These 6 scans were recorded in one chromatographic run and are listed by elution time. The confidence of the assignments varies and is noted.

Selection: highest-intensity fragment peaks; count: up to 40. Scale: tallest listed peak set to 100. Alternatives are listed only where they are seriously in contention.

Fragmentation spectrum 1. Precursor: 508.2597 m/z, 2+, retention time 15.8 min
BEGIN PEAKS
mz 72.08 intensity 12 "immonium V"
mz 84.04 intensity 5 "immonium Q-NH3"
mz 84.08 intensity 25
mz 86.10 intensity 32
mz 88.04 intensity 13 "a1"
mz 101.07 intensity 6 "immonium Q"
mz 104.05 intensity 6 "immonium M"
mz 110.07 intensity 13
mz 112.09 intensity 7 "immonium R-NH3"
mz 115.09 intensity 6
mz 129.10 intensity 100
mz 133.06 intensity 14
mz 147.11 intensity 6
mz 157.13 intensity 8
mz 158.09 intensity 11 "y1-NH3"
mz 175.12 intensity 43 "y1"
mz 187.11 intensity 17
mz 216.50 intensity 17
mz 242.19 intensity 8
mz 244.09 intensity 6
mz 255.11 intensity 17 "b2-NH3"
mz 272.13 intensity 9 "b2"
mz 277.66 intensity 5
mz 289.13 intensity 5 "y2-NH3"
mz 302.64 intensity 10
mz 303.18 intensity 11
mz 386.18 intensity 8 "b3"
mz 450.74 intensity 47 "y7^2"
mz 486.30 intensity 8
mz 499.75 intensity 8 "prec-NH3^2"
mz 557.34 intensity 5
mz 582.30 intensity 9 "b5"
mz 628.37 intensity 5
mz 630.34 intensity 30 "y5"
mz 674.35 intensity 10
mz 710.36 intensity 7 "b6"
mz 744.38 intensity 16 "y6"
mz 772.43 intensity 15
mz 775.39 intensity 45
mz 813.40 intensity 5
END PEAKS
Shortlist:
#1 DRNPVQMR | 99%

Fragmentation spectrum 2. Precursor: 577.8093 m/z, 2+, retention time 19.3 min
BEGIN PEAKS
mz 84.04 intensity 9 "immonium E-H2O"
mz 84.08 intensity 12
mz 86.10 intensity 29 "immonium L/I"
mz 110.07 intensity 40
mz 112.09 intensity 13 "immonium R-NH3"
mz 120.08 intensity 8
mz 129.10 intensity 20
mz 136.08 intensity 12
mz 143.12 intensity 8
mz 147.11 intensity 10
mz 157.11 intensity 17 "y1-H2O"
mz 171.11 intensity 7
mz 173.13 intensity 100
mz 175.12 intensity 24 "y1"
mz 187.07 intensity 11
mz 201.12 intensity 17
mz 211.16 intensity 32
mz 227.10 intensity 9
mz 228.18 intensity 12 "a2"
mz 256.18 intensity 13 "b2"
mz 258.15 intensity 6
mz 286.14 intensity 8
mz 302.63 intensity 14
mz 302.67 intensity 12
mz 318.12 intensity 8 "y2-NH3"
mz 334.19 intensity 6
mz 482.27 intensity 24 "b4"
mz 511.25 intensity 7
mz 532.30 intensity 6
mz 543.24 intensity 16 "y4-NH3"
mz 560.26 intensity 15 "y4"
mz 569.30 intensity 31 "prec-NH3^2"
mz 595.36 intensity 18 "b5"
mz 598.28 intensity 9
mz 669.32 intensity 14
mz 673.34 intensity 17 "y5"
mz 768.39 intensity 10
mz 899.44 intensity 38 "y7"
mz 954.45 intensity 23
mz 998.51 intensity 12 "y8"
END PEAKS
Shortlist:
#1 RVPEIPQC[Carbamidomethyl]R | 99%

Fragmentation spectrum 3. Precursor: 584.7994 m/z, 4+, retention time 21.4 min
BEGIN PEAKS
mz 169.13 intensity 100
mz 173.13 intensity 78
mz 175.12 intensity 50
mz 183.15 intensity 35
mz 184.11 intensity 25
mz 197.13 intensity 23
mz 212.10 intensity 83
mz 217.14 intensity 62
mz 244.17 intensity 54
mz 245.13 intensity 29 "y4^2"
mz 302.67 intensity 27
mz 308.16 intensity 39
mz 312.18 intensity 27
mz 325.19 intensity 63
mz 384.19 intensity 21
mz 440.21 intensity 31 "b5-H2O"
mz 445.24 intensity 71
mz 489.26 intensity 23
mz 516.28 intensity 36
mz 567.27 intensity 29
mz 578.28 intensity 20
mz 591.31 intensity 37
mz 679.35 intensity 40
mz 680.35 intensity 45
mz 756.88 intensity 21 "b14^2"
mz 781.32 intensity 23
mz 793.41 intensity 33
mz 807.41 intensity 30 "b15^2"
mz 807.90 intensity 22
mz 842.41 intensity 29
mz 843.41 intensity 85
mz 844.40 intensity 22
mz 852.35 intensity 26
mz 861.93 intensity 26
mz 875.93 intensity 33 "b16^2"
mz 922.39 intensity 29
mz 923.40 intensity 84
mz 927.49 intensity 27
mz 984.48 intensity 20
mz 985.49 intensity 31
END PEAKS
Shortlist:
#1 AIADSDRRPPASFQTHPNIDK | 60%

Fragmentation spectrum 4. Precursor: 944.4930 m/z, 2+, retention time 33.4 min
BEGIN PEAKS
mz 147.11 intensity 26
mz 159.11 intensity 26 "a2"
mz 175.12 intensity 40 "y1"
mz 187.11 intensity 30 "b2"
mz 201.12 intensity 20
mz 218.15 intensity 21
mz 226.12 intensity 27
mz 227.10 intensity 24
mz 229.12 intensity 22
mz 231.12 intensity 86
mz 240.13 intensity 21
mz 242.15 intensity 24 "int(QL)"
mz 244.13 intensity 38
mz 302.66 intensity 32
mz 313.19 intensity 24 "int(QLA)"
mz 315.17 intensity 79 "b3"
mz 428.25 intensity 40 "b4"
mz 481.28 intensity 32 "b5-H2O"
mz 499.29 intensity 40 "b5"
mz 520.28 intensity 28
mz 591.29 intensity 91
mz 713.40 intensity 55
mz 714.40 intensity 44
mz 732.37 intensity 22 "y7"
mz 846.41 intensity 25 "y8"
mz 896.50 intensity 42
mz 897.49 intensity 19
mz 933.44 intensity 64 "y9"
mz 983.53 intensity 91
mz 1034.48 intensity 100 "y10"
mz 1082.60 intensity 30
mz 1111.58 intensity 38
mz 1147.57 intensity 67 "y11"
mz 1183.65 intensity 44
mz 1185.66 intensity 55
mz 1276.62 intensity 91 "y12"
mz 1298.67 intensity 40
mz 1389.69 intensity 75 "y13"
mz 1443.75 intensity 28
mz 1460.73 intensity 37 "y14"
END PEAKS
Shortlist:
#1 SVQLAIEITSNSQEAAAR | 99%

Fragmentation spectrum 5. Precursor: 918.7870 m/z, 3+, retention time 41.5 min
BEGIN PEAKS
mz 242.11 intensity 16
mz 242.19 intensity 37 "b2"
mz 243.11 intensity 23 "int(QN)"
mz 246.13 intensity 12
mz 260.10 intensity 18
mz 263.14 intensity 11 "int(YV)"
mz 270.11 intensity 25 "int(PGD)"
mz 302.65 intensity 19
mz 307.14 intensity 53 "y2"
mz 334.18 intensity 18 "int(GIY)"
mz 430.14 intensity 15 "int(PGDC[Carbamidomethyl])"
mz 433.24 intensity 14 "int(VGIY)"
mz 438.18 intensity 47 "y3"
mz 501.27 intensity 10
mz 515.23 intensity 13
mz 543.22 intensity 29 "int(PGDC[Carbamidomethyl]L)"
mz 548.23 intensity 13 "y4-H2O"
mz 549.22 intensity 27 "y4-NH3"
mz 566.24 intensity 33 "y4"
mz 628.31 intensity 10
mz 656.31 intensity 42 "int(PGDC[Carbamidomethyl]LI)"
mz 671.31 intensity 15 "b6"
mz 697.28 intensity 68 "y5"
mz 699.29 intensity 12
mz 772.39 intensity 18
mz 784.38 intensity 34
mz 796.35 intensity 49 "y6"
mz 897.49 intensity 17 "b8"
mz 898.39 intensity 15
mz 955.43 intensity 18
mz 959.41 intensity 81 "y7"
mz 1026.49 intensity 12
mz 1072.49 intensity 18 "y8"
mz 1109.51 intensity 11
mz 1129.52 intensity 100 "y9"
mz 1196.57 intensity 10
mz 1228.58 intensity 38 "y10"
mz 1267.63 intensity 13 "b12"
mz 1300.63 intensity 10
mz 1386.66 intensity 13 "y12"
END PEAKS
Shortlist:
#1 LKPGDC[Carbamidomethyl]LIQNGATSAVGIYVMQMC[Carbamidomethyl]K | 99%

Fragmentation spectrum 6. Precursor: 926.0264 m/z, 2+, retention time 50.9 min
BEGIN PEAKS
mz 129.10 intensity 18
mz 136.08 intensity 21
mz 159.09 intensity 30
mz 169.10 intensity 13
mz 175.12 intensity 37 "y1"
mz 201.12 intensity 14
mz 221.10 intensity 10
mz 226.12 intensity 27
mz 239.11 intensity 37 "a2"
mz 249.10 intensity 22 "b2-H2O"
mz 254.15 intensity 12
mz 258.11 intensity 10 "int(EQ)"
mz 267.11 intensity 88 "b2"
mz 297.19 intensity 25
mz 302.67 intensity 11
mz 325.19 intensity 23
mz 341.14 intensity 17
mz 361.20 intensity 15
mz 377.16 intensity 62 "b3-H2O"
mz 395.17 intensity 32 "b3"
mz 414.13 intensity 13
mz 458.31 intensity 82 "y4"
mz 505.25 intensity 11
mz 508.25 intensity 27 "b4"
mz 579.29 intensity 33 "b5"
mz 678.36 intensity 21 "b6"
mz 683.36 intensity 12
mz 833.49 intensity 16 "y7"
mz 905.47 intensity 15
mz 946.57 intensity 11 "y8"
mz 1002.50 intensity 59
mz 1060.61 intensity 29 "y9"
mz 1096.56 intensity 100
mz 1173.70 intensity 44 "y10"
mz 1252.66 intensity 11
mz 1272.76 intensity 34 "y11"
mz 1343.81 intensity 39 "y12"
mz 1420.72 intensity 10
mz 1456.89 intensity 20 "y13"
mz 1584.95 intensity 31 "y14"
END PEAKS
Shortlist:
#1 HEQLAVLNLFLDGLLR | 99%

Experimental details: The biological material was derived from Echinococcus multilocularis. Sample details: material: metacestode vesicle tissue; method: nanoLC C18, Q Exactive, data-dependent label-free. Digestion was done with trypsin. These are HCD spectra.